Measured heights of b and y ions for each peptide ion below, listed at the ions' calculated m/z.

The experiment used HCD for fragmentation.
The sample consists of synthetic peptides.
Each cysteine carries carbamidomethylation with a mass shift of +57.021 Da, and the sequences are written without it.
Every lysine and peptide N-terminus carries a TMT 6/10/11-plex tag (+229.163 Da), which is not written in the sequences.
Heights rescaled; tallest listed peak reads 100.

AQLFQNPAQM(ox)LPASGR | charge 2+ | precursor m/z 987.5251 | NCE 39
175.119 16 y1
232.140 11 y2
301.207 60 b1
319.172 8 y3
390.210 3 y4
429.266 100 b2
487.262 52 y5
542.350 56 b3
600.346 16 y6
689.418 36 b4
817.477 31 b5
931.520 38 b6
1043.530 3 y10
1099.610 6 b8
1227.668 4 b9

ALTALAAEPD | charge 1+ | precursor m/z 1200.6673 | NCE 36
134.045 2 y1
231.098 6 y2
301.207 47 b1
414.291 44 b2
515.339 68 b3
586.376 100 b4
699.460 81 b5
770.497 70 b6
841.534 31 b7
970.577 13 b8

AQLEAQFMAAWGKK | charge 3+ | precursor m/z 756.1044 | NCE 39
301.207 49 b1
376.276 100 y1
395.781 23 y3(2+)
429.266 64 b2
488.821 46 y4(2+)
524.339 33 y5(2+)
542.350 33 b3
559.858 22 y6(2+)
625.378 20 y7(2+)
671.393 88 b4
698.912 18 y8(2+)
733.534 10 y2
742.430 50 b5
762.942 8 y9(2+)
790.555 72 y3
798.460 21 y10(2+)
862.982 16 y11(2+)
870.488 80 b6
919.524 13 y12(2+)
946.019 15 b13(2+)
976.634 34 y4
983.553 11 y13(2+)
1017.557 33 b7
1047.672 30 y5
1118.709 26 y6
1148.597 13 b8
1219.634 14 b9
1249.749 12 y7
1290.671 14 b10
1396.818 6 y8

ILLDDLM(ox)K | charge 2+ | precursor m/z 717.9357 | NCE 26
343.254 86 b1
376.276 29 y1
456.338 57 b2
523.311 11 y2
569.422 45 b3
636.395 73 y3
684.449 84 b4
751.422 62 y4
799.476 100 b5
866.449 38 y5
912.560 18 b6
979.533 32 y6
1059.596 11 b7
1092.617 64 y7

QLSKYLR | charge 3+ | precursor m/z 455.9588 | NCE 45
175.119 100 y1
288.203 8 y2
358.229 56 b1
404.766 2 y4(2+)
448.282 5 y5(2+)
451.266 8 y3
458.305 32 b4(2+)
471.313 20 b2
504.824 5 y6(2+)
539.837 4 b5(2+)
558.345 18 b3
895.556 6 y5
1008.640 4 y6

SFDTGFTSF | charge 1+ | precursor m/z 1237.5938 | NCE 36
253.118 1 y2
317.202 29 b1
464.271 14 b2
579.298 100 b3
680.345 21 b4
737.367 39 b5
884.435 17 b6
985.483 4 b7
1072.515 3 b8